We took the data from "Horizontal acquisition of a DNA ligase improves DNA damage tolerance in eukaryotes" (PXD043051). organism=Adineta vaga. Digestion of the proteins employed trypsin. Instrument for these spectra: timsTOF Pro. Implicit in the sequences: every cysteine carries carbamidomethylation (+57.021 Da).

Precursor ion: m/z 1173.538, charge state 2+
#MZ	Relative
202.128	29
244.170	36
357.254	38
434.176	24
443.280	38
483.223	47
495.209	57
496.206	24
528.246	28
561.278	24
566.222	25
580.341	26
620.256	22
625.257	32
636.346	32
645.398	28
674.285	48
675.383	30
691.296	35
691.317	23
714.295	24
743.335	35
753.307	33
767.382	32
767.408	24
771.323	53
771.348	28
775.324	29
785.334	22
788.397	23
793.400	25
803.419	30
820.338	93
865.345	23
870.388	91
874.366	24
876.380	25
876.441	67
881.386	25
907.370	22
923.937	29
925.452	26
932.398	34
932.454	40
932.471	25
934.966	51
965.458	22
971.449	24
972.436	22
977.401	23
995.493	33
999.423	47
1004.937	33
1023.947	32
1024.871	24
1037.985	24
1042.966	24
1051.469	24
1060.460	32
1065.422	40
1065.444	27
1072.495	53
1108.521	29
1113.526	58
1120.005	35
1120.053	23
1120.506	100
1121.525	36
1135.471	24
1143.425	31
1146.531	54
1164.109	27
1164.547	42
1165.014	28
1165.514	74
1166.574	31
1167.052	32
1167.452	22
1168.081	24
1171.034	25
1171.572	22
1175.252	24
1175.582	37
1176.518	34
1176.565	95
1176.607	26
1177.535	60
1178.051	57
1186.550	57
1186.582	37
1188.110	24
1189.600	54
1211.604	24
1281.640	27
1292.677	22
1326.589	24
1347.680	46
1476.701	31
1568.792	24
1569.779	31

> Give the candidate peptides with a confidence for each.
TTYEEFVEGTGSLEEDTTLPK (highly likely, 90%)

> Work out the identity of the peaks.
b7	870.388
parent-NH3²⁺ 13C	1165.514
b4	495.209
y11	1189.600
y19²⁺	1072.495
b6	771.323
b8	999.423
y13	1347.680
parent-H2O²⁺	1164.547
y8	932.454
y3	357.254
y2	244.170
b6-H2O	753.307
y14	1476.701
y7	803.419
parent-NH3²⁺	1165.014
y15²⁺	788.397
y11-H2O	1171.572